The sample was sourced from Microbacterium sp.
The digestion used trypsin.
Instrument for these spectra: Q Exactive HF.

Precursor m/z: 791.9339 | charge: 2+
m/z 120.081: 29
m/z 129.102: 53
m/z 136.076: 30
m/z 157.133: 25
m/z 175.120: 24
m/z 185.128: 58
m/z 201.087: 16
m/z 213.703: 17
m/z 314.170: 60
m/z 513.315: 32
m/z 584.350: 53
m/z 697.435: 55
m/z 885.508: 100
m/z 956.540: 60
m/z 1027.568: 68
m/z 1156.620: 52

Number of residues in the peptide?
The peptide has 16 residues.

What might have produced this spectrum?
IAELEAAGMLAPAGIR (prob. 99%)

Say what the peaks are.
175.120 is y1, 513.315 is y5, 584.350 is y6, 697.435 is y7, 885.508 is y9, 956.540 is y10, 1027.568 is y11, 1156.620 is y12, 185.128 is b2, 314.170 is b3, 157.133 is a2, 201.087 is int. AE

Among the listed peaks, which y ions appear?
y1, y5, y6, y7, y9, y10, y11 and y12.